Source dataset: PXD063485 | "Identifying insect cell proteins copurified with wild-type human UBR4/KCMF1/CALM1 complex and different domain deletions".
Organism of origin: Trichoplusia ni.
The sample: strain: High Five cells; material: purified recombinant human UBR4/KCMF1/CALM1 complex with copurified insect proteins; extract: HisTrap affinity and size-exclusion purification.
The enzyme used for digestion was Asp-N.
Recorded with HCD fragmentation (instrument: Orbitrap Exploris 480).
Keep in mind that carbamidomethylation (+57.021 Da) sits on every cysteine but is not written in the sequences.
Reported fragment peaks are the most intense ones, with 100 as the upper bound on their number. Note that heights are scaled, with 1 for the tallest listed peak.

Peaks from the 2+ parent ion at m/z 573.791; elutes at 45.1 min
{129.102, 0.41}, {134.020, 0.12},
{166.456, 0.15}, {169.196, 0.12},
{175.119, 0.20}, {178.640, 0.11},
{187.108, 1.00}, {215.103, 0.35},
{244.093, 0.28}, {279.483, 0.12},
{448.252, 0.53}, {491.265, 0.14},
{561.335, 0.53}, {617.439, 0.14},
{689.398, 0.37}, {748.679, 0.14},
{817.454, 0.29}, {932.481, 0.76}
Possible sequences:
#1 DVDQQLSSVR - 99%
Mods: none | Chemical formula: C46H79N15O19 | Theoretical neutral mass: 1145.5677 Da | Matched intensity: 75% | Bonds covered: 6 of 9 | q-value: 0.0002 | From protein: TATA element modulatory factor (LOC113498367, A0A7E5W0R4) | Residues: 930-939 | Organism: Trichoplusia ni | Precursor neutral mass: 1145.567 Da | Stretches of unproven order: D1-V2, S7-V9
Peaks accounted for: a2 = 187.108; y8 = 932.481; y5 = 561.335; y4 = 448.252; y6 = 689.398; b2 = 215.103; y7 = 817.454; int DQ = 244.093; y1 = 175.119